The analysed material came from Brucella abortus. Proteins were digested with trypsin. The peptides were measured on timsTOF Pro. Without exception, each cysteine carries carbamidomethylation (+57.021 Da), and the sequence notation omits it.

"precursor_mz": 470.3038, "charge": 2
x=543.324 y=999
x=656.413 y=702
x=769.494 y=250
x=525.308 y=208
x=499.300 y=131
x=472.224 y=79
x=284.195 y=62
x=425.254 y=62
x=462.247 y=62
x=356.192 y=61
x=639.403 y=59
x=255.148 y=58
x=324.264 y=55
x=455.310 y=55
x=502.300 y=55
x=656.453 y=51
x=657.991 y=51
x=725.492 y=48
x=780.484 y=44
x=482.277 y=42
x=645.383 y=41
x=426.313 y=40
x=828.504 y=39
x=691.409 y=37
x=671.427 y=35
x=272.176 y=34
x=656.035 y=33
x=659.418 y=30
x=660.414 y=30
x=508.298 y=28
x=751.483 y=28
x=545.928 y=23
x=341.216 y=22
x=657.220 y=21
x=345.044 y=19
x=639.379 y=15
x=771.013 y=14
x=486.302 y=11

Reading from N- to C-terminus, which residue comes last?
Arginine, i.e. R.

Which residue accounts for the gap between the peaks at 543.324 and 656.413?
For a gap of 113.089, the match is leucine or isoleucine (L/I), with residue mass 113.084.

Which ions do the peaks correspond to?
255.148 y2-NH3 | 272.176 y2 | 284.195 b3 | 356.192 y3-NH3 | 486.302 y4 | 525.308 y5-H2O | 543.324 y5 | 639.379 y6-NH3 | 656.413 y6 | 751.483 y7-H2O | 769.494 y7

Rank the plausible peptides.
GLLLGLTPR
Confidence: almost certain

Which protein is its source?
RfbE, O-antigen export system ATP-binding protein RfbE (rfbE, Q57EK6), residues 120 to 128.

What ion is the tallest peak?
The peak at m/z 543.324 is assigned to y5, which represents the last 5 residues (GLTPR), charge 1+.

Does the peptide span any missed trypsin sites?
No missed cleavages.

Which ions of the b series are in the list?
b3.